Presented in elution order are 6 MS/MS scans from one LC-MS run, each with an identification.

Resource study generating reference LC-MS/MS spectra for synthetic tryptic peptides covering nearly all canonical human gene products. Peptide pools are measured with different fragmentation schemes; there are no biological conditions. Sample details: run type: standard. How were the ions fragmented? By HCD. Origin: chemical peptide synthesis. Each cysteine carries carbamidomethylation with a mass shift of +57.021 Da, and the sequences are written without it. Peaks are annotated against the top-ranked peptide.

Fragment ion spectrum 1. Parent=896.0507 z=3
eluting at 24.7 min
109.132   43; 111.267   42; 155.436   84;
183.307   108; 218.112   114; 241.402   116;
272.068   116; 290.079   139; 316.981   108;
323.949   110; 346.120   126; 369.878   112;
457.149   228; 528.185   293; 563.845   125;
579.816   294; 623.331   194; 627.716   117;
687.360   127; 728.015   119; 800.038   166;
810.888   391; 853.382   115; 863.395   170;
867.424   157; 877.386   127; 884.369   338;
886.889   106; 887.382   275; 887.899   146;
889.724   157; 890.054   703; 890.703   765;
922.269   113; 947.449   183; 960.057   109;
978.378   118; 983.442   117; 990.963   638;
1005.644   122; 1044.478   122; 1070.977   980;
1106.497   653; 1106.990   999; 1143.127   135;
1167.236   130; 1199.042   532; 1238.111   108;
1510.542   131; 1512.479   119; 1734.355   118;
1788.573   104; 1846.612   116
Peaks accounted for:
579.816 → y10++
623.331 → y11++ +S
687.360 → y12++ +Q
810.888 → y14++ +SC
867.424 → y15++ +L
947.449 → y16++ +C
990.963 → y17++ +S
1070.977 → y18++ +C
1106.497 → y19++ +A
1199.042 → y21++ +GQ
290.079 → b2 +EC
272.068 → b2-H2O
457.149 → b4-H2O
528.185 → b5-H2O
890.054 → parent-H2O+++
346.120 → int. CGQ
1106.990 → y19++ isotope
Putative peptide: ECGQACSCLSCQSPPMKTQTVEK
Conf.: probable, 90%
Order not shown by the fragments: E1-C2, G3-Q4, S10-C11, P14-K23

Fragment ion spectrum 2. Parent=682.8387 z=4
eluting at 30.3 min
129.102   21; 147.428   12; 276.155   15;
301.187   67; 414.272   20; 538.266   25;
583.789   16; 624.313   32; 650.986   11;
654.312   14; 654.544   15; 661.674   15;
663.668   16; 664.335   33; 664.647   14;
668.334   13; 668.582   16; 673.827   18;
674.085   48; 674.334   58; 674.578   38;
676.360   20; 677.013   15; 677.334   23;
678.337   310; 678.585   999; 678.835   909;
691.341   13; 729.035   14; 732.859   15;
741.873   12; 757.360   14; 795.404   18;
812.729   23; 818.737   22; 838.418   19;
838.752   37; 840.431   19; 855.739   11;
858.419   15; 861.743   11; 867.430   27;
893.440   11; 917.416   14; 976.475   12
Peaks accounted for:
276.155 → y2 +EK
624.313 → y10++
757.360 → y12++ +HE
538.266 → y13+++ +V
795.404 → y20+++
838.418 → y21+++ +E
867.430 → y22+++ +S
858.419 → b15++
129.102 → y1-H2O
976.475 → y16-H2O++
668.334 → b12-NH3++
678.337 → parent-H2O++++
678.585 → parent-NH3++++
678.835 → parent-NH3++++ isotope
838.752 → y21+++ isotope
Putative peptide: QSESLLTKNDVHEPHLFHNPEEK
Conf.: probable, 90%
Order not shown by the fragments: S4-D10, H12-E13, P14-H15, L16-E21, E22-K23

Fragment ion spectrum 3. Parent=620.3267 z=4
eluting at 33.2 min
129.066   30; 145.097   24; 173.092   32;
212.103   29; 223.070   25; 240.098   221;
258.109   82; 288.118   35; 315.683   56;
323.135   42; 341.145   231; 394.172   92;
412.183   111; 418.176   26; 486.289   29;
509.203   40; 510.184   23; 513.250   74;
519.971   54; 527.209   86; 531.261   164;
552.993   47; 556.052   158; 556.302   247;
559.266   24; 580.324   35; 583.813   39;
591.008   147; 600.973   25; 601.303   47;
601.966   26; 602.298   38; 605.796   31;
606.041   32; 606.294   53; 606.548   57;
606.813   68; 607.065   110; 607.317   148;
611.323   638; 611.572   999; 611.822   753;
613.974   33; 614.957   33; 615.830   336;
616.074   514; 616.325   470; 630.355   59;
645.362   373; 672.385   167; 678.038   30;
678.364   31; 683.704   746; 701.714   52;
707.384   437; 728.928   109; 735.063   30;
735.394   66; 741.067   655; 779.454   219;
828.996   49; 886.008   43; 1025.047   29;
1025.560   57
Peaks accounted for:
630.355 → y6
315.683 → y6++
580.324 → y11++
672.385 → y13++ +IA
728.928 → y14++ +I
486.289 → y14+++
779.454 → y15++ +T
519.971 → y15+++
552.993 → y16+++ +V
886.008 → y17++ +N
591.008 → y17+++
645.362 → y18+++ +Y
1025.047 → y19++ +D
683.704 → y19+++
707.384 → y20+++ +A
741.067 → y21+++ +T
556.052 → y21++++
258.109 → b2 +EQ
240.098 → b2-H2O
341.145 → b3-H2O
412.183 → b4-H2O
527.209 → b5-H2O
615.830 → parent-H2O++++
616.074 → parent-NH3++++
145.097 → int. TA-CO
173.092 → int. TA
288.118 → int. TAD
556.302 → y21++++ isotope
616.325 → parent-NH3++++ isotope
Putative peptide: EQTADYNVTIIATDKGKPALSSR
Conf.: confident, 99%
Order not shown by the fragments: E1-Q2, I11-A12, T13-K17, P18-R23

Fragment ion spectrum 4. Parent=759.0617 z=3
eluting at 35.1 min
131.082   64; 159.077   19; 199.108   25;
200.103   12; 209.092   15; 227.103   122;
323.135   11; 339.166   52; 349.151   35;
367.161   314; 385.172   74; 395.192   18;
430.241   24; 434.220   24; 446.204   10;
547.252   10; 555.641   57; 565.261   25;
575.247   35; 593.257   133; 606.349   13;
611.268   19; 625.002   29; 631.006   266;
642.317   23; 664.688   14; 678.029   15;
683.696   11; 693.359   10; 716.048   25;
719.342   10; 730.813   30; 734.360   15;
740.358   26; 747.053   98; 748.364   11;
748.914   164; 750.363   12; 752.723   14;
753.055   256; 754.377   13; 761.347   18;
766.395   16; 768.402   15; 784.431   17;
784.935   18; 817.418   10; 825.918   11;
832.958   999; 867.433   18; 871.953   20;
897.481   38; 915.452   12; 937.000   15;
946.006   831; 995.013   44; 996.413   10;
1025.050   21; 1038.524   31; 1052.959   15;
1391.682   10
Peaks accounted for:
606.349 → y12++
748.914 → y15++ +PST
784.431 → y16++ +A
832.958 → y17++ +P
897.481 → y18++ +E
946.006 → y19++ +P
664.688 → y20+++ +T
1025.050 → y21++ +G
683.696 → y21+++
716.048 → y22+++ +P
227.103 → b2 +EP
385.172 → b4 +GT
611.268 → b6 +PE
937.000 → y19-H2O++
209.092 → b2-H2O
367.161 → b4-H2O
593.257 → b6-H2O
761.347 → b8-H2O
199.108 → a2
753.055 → parent-H2O+++
131.082 → int. GT-CO
159.077 → int. GT
395.192 → int. PEPA
784.935 → y16++ isotope
Putative peptide: EPGTPEPAPSTPEAAVLRSAAAR
Conf.: probable, 90%
Order not shown by the fragments: P9-T11, P12-R23

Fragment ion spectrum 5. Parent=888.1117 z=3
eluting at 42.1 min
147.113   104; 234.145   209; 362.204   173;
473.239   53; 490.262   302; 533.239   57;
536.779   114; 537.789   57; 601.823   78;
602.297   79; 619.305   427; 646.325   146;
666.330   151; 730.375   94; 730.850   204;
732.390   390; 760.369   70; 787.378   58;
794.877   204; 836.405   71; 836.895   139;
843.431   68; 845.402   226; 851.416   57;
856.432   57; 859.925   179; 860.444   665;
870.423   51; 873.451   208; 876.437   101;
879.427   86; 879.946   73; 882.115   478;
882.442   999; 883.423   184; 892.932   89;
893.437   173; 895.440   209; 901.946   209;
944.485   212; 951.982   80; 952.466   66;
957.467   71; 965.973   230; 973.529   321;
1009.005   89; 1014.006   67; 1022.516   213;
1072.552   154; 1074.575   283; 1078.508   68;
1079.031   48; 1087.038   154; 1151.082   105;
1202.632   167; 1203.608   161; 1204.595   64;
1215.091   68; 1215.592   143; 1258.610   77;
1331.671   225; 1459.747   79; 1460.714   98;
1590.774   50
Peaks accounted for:
147.113 → y1 +K
234.145 → y2 +S
362.204 → y3 +Q
490.262 → y4 +Q
619.305 → y5 +E
732.390 → y6 +L
860.444 → y7 +Q
973.529 → y8 +L
1074.575 → y9 +T
537.789 → y9++
1202.632 → y10 +Q
601.823 → y10++
1459.747 → y12 +QE
730.375 → y12++
1590.774 → y13 +M
859.925 → y14++ +Q
895.440 → y15++ +A
951.982 → y16++ +L
1009.005 → y17++ +N
533.239 → b5
646.325 → b6 +L
760.369 → b7 +N
873.451 → b8 +L
944.485 → b9 +A
1072.552 → b10 +Q
536.779 → b10++
602.297 → b11++ +M
666.330 → b12++ +Q
730.850 → b13++ +E
794.877 → b14++ +Q
845.402 → b15++ +T
901.946 → b16++ +L
965.973 → b17++ +Q
1022.516 → b18++ +L
1087.038 → b19++ +E
1151.082 → b20++ +Q
1215.091 → b21++ +Q
1258.610 → b22++ +S
473.239 → y4-NH3
843.431 → y7-NH3
787.378 → y13-NH3++
851.416 → y14-NH3++
856.432 → b8-NH3
836.405 → b15-H2O++
836.895 → b15-NH3++
892.932 → b16-H2O++
893.437 → b16-NH3++
957.467 → b17-NH3++
1014.006 → b18-NH3++
1078.508 → b19-NH3++
882.115 → parent-H2O+++
882.442 → parent-NH3+++
1331.671 → parent++
1215.592 → b21++ isotope
Putative peptide: MSKDALNLAQMQEQTLQLEQQSK
Conf.: confident, 99%
Order not shown by the fragments: M1-A5

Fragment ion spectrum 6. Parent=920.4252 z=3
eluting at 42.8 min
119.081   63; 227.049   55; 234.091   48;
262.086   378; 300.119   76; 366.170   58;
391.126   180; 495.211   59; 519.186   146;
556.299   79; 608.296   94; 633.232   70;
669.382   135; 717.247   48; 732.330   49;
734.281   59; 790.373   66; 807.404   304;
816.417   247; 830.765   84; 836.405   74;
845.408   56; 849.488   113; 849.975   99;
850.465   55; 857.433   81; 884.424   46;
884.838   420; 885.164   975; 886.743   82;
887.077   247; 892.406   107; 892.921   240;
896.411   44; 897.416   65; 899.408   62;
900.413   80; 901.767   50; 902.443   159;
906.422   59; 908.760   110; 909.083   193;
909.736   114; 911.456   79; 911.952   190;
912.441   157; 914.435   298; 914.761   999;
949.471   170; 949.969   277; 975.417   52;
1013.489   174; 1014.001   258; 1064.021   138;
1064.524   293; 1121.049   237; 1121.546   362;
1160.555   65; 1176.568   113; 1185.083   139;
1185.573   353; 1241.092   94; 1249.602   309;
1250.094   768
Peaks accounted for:
1064.524 → y9
892.921 → y15++
949.471 → y16++ +L
1013.489 → y17++ +Q
1064.021 → y18++ +T
1121.049 → y19++ +N
1185.083 → y20++ +Q
1249.602 → y21++ +E
886.743 → y22+++ +C
262.086 → b2 +TC
391.126 → b3 +E
519.186 → b4 +Q
633.232 → b5 +N
734.281 → b6 +T
975.417 → b8 +QL
884.424 → y15-NH3++
1176.568 → y20-NH3++
1241.092 → y21-NH3++
717.247 → b6-NH3
234.091 → a2
914.435 → parent-H2O+++
914.761 → parent-NH3+++
887.077 → y22+++ isotope
949.969 → y16++ isotope
1121.546 → y19++ isotope
1250.094 → y21++ isotope
Putative peptide: TCEQNTQLNSIENYLNKDNEGFK
Conf.: probable, 90%
Order not shown by the fragments: N9-Y14, L15-K23